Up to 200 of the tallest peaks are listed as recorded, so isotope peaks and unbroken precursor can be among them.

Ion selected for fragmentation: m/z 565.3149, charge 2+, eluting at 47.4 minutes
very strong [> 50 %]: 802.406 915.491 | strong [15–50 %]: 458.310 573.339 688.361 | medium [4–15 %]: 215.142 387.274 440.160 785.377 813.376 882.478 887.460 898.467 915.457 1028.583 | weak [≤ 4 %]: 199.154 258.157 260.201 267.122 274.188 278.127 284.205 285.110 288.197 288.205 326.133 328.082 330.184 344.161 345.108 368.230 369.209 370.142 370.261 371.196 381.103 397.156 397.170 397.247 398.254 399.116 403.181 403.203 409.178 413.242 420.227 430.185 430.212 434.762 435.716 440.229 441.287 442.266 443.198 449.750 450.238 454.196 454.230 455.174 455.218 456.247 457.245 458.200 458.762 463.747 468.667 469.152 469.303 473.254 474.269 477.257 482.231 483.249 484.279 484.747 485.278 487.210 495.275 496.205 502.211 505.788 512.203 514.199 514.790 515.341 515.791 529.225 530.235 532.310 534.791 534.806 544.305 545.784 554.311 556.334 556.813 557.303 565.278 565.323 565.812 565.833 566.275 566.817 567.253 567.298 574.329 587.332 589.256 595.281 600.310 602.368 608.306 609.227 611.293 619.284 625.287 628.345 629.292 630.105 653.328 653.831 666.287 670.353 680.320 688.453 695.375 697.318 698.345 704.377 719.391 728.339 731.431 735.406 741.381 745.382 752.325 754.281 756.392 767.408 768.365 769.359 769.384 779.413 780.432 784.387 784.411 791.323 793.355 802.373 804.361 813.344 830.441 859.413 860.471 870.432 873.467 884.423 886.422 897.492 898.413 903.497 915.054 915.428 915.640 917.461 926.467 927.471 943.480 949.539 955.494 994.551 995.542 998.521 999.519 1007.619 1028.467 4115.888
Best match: TLLNDDALVR 99%
Elemental formula: C48H84N14O17; Calculated mass: 1128.6139 Da; Explained intensity: 61%; Backbone bonds with an ion: 8 of 9; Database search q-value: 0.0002; Measured neutral mass: 1128.615 Da; Order taken from the database: V9-R10
Peak assignments:
215.142: b2
274.188: y2
345.108: int. NDD
387.274: y3
441.287: y4-NH3
442.266: b4
456.247: int. LLND
457.245: int. LLND iso1
458.310: y4
505.788: y9-H2O^2
514.790: y9^2
556.813: precursor-NH3^2
557.303: b5
573.339: y5
670.353: y6-H2O
688.361: y6
784.387: y7-H2O
785.377: y7-NH3
802.406: y7
897.492: y8-H2O
898.467: y8-NH3
915.491: y8
1028.583: y9

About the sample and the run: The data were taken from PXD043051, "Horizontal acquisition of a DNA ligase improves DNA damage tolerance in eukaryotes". The sample derives from Adineta vaga. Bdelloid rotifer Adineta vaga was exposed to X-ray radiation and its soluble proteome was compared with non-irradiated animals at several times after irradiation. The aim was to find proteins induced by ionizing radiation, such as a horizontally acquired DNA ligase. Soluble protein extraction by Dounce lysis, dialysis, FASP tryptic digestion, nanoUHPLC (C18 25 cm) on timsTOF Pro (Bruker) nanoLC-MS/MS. Conditions of this sample: material: whole animal soluble protein extract. The protease here was trypsin. Acquisition was done on timsTOF Pro.